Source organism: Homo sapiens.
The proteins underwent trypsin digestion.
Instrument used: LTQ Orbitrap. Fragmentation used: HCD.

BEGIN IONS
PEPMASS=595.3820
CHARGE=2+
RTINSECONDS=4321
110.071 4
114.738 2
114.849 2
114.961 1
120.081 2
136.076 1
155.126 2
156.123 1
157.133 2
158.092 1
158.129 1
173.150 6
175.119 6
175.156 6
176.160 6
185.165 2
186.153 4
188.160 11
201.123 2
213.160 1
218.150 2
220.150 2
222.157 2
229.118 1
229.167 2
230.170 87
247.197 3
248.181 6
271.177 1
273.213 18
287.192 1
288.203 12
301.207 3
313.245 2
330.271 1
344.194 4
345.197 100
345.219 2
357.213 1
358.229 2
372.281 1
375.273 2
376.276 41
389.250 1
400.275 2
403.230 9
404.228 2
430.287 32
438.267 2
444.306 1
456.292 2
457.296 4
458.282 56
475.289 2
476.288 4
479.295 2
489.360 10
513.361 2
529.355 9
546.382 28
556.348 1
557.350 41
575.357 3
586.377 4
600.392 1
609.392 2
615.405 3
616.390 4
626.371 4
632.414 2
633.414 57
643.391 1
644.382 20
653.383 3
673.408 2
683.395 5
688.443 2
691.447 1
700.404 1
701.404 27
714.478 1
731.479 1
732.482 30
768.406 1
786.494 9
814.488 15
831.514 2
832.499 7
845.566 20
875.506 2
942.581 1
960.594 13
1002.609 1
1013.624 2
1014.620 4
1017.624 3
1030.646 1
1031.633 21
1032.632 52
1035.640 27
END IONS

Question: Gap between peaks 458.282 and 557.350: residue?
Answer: They sit 99.068 apart, and that matches valine (V) (residue mass 99.068).

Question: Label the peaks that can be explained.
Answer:
376.276  y1+ +K[+229.1629]
489.360  y2+ +L
546.382  y3+ +G
633.414  y4+ +S
732.482  y5+ +V
845.566  y6+ +I
345.197  b1+ +[+229.1629]-D
458.282  b2+ +I
557.350  b3+ +V
644.382  b4+ +S
701.404  b5+ +G
814.488  b6+ +L
615.405  y4-H2O+
616.390  y4-NH3+
714.478  y5-H2O+
358.229  y5-NH3++
626.371  b4-H2O+
683.395  b5-H2O+
430.287  a2+
529.355  a3+
673.408  a5+
786.494  a6+
586.377  prec-H2O++
185.165  internal IV-CO
213.160  internal IV
357.213  internal IVSG
230.170  cleaved tag

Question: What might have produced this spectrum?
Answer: [+229.1629]-DIVSGLK[+229.1629]
Probability correct: 85%
Other possibilities: [+229.1629]-DLVSGLK[+229.1629] (10%)

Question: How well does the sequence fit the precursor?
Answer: The theoretical m/z is 595.3815, which gives an error of +0.9 ppm.

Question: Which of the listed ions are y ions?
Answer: y1, y2, y3, y4, y5 and y6.